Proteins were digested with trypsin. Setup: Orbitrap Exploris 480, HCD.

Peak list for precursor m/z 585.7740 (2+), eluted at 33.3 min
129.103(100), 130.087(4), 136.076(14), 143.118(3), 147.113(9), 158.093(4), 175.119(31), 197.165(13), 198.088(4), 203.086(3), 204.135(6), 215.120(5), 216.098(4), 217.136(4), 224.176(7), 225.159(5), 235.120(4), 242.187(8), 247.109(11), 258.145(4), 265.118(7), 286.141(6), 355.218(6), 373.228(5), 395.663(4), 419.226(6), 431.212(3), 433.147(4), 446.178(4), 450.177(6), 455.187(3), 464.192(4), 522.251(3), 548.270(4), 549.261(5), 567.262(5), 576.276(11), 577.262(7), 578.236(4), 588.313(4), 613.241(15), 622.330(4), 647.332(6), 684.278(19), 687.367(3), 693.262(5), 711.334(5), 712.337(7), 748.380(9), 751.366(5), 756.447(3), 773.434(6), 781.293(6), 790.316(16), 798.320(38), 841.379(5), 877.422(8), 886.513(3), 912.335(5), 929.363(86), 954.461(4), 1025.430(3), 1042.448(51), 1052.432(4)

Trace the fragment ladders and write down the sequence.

Converting the precursor at m/z 585.7740 (2+) to neutral mass gives 1169.533 Da.

Starting from water plus a proton (19.018), the y series reads from the C-terminus:
y1 175.119: +156.101 = R
y3 450.177: +275.058 = a gap (could be C(+57.02) + D, in either order)
y4 613.241: +163.064 = Y
y5 684.278: +71.037 = A
y6 798.320: +114.042 = N
y7 929.363: +131.043 = M
y8 1042.448: +113.085 = L/I
The gap from the last y ion to the whole peptide (MH+) is 128.09, which corresponds to K

b series, N-terminal end first, starting from the mass of a proton (1.007):
b2 242.187: +241.180 = a gap (could be K + L/I, in either order)
b3 373.228: +131.041 = M

These steps get as far as KLMNAY<gap 275.058>R, leaving the gaps open. Mass does not tell L from I, so L stands for either.

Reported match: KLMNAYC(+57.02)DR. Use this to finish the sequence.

The gap of 275.058 is C(+57.02)D, calculated 275.058.
The whole peptide comes to 1169.532 Da, against 1169.533 measured.

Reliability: high
Explained peaks: 929.363 y7; 1042.448 y8; 798.320 y6; 175.119 y1; 684.278 y5; 613.241 y4; 136.076 Y immonium; 242.187 b2; 224.176 b2-H2O; 577.262 precursor-NH3²⁺; 450.177 y3; 355.218 b3-H2O; 781.293 y6-NH3; 225.159 b2-NH3; 912.335 y7-NH3; 373.228 b3; 433.147 y3-NH3; 158.093 y1-NH3